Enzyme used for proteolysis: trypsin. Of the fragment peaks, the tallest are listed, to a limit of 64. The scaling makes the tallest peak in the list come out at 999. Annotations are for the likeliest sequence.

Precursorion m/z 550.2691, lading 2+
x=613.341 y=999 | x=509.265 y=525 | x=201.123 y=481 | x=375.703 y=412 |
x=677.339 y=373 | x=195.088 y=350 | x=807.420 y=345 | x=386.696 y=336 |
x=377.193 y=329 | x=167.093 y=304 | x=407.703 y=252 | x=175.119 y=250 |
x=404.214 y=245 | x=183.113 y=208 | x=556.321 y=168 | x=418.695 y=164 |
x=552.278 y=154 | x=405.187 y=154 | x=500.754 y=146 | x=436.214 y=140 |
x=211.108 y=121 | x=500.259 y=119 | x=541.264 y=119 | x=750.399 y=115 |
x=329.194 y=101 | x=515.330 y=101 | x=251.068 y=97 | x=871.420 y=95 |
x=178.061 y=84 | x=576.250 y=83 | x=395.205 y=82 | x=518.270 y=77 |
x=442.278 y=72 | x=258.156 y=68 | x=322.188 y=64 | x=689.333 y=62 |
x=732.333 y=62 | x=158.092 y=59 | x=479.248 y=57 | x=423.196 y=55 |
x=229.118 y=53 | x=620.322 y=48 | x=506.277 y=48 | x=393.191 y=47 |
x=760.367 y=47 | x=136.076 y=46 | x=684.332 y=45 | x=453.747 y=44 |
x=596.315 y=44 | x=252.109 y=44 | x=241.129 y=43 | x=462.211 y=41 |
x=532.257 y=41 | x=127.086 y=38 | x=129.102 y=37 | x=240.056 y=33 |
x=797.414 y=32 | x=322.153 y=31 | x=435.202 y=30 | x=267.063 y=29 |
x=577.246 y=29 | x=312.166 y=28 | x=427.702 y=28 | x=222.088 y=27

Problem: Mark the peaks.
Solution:
175.12 → y1 +R
322.15 → y2 +M[Oxidation]
393.19 → y3 +A
506.28 → y4 +L
620.32 → y5 +N
677.34 → y6 +G
407.70 → y7^2 +H
871.42 → y8 +G
436.21 → y8^2
229.12 → b2 +EV
423.20 → b4 +GH
158.09 → y1-17
258.16 → y2-64
329.19 → y3-64
442.28 → y4-64
556.32 → y5-64
613.34 → y6-64
750.40 → y7-64
375.70 → y7-64^2
807.42 → y8-64
404.21 → y8-64^2
427.70 → y8-17^2
211.11 → b2-18
405.19 → b4-18
462.21 → b5-18
576.25 → b6-18
689.33 → b7-18
760.37 → b8-18
201.12 → a2
395.21 → a4
518.27 → prec-64^2
541.26 → prec-18^2
252.11 → internal-GHG

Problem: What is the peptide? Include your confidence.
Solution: EVGHGNLAM[Oxidation]R
Match probability: 99%

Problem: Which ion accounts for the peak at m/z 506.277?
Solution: It is y4 at m/z 506.277: the last 4 residues (LAMR), charge 1+.

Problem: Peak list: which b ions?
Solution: b2 and b4.

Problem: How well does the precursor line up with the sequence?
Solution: The theoretical value, m/z 550.2693, yields a relative error of -0.3 ppm.